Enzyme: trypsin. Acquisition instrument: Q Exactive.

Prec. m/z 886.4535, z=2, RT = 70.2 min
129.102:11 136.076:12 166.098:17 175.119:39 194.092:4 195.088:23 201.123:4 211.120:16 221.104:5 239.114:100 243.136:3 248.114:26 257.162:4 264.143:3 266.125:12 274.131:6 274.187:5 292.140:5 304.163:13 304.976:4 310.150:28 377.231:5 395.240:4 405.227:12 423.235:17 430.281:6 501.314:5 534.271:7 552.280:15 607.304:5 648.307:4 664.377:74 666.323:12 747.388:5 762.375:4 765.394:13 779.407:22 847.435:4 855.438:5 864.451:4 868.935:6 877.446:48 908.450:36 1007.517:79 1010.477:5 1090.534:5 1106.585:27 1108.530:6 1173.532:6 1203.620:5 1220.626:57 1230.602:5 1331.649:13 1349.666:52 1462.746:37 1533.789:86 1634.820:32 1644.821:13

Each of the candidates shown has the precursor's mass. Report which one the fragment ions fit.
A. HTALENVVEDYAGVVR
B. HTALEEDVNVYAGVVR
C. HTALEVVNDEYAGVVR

A, HTALENVVEDYAGVVR. Per candidate, the matched b and y ions number 22 for A, 15 for B and 17 for C.

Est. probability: 99%
Assigned peaks: [(136.076, "Imm-Y"), (175.119, "y1+"), (211.120, "a2+"), (221.104, "b2-H2O+"), (239.114, "b2+"), (243.136, "internal LE"), (257.162, "y2-NH3+"), (274.187, "y2+"), (292.140, "b3-H2O+"), (310.150, "b3+"), (395.240, "a4+"), (405.227, "b4-H2O+"), (423.235, "b4+"), (430.281, "y4+"), (501.314, "y5+"), (534.271, "b5-H2O+"), (552.280, "b5+"), (648.307, "b6-H2O+"), (664.377, "y6+"), (666.323, "b6+"), (747.388, "b7-H2O+"), (762.375, "y7-NH3+"), (765.394, "b7+"), (779.407, "y7+"), (847.435, "b8-NH3+"), (864.451, "b8+"), (877.446, "prec-H2O++"), (908.450, "y8+"), (1007.517, "y9+"), (1106.585, "y10+"), (1108.530, "b10+"), (1220.626, "y11+"), (1331.649, "y12-H2O+"), (1349.666, "y12+"), (1462.746, "y13+"), (1533.789, "y14+"), (1634.820, "y15+")]